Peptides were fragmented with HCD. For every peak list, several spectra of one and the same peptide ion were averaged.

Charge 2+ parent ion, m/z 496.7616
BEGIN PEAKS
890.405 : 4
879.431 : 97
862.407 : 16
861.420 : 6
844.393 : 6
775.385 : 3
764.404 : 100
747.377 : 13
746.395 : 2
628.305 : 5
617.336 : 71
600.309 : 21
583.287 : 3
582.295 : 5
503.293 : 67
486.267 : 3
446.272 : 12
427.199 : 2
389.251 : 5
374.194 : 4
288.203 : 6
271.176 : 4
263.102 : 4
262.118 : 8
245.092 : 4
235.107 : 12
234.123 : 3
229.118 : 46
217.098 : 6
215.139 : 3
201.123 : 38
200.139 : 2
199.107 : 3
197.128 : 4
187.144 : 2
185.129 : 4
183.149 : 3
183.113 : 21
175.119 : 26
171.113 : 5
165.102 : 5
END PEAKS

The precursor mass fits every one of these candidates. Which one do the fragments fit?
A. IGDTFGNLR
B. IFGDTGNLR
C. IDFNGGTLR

Candidate C. b and y ions matched: 4 for A, 3 for B and 9 for C.

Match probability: 99%
Peaks accounted for: [(764.404, "y7"), (879.431, "y8"), (617.336, "y6"), (503.293, "y5"), (229.118, "b2"), (201.123, "a2"), (175.119, "y1"), (600.309, "y6-NH3"), (862.407, "y8-NH3"), (747.377, "y7-NH3"), (235.107, "DF-CO internal"), (446.272, "y4"), (262.118, "FN internal"), (288.203, "y2"), (861.420, "y8-H2O"), (389.251, "y3"), (374.194, "y7-NH3^2"), (197.128, "TL-H2O internal"), (263.102, "DF internal"), (271.176, "y2-NH3"), (234.123, "FN-CO internal"), (486.267, "y5-NH3"), (215.139, "TL internal"), (746.395, "y7-H2O"), (187.144, "TL-CO internal")]